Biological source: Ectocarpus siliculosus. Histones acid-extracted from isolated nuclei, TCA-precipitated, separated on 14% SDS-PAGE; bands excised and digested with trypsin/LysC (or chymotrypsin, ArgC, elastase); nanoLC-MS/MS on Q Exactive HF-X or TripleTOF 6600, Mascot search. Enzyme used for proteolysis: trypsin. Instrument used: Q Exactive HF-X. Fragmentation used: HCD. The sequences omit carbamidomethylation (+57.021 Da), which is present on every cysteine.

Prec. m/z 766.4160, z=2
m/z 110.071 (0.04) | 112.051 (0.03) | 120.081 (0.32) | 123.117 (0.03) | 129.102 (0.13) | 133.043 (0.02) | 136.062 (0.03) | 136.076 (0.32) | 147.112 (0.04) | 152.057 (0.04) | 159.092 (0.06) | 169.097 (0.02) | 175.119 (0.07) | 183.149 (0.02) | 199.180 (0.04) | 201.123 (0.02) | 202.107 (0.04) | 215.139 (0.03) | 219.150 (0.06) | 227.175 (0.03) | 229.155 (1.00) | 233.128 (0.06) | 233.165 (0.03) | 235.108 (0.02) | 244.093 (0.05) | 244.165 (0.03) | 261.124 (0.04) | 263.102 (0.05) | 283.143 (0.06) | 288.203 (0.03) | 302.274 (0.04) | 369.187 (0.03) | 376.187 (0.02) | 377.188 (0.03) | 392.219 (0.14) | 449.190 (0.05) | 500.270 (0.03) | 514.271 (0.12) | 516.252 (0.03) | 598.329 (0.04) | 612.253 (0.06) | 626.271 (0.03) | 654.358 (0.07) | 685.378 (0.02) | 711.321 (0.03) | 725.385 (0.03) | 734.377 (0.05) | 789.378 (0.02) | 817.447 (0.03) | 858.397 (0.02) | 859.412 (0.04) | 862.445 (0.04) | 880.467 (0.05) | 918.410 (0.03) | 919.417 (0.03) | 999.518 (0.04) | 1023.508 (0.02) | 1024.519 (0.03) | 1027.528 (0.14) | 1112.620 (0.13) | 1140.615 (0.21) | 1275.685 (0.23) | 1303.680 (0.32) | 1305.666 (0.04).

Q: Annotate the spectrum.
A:
* 229.155 = y2
* 392.219 = y3
* 244.093 = b2
* 598.329 = b5
* 880.467 = b8
* 1027.528 = b9
* 514.271 = b9²⁺
* 1140.615 = b10
* 1303.680 = b11
* 1112.620 = a10
* 1275.685 = a11
* 169.097 = int PA
* 233.128 = int YP-CO
* 261.124 = int YP
* 120.081 = Imm-F
* 136.076 = Imm-Y

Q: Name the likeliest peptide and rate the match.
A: ENVVRPANFIYPL
Estimated confidence: 99%

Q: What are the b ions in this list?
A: b2, b5, b8, b9, b10 and b11.